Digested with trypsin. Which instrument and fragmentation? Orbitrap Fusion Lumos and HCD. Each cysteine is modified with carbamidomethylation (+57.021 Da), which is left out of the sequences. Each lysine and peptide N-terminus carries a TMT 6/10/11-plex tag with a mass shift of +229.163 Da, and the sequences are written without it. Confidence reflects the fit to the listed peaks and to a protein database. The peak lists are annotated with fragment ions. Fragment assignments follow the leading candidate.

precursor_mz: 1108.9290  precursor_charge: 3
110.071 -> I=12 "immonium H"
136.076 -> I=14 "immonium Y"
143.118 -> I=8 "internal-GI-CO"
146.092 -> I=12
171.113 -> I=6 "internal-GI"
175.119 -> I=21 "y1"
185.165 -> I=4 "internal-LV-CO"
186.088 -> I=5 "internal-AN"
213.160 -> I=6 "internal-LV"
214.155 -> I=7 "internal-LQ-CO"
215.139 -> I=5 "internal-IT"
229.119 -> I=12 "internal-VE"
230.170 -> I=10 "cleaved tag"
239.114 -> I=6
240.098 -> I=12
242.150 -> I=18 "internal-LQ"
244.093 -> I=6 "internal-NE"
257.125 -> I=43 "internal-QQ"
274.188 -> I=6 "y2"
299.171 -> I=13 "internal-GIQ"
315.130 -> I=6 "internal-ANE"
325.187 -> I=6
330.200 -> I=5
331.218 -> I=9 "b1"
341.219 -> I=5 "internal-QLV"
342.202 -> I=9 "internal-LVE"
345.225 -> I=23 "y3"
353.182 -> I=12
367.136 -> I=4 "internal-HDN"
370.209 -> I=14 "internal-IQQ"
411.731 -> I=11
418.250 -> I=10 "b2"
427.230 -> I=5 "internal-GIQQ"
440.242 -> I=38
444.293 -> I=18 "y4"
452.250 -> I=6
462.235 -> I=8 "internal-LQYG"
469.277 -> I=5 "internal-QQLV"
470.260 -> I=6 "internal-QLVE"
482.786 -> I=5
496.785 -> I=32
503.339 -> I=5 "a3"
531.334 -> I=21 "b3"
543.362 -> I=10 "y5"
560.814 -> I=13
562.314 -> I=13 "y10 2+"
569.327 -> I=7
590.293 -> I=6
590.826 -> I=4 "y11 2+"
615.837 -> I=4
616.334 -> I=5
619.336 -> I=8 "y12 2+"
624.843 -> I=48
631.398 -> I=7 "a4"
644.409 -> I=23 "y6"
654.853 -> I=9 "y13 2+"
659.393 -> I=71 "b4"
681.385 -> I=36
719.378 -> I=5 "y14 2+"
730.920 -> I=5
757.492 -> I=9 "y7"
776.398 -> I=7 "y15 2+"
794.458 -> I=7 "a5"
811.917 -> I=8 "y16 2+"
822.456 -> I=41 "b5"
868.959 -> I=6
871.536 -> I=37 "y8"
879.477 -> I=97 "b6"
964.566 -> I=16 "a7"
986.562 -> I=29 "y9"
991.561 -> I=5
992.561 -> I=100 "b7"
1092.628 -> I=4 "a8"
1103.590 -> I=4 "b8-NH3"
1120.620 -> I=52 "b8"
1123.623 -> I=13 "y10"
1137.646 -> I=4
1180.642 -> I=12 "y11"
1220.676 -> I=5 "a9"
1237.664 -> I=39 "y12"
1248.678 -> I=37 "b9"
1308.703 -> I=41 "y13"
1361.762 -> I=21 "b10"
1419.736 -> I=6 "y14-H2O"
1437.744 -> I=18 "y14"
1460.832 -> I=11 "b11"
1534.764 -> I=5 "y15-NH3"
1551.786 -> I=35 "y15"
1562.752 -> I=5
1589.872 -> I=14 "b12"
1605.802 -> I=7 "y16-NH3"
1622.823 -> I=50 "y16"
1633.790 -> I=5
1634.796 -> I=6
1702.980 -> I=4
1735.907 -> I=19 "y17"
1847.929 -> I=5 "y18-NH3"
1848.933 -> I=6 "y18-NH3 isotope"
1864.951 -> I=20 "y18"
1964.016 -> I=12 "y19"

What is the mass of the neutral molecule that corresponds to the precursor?
Multiplying (m/z − 1.00728) by 3 gives a neutral mass of 3323.765 Da.

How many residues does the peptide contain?
A total of 29 residues.

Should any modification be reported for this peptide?
Modifications to report: none.

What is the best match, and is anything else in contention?
- TSLQYGIQQLVEIANEAGGHDNITVVAVR (confidence 99%)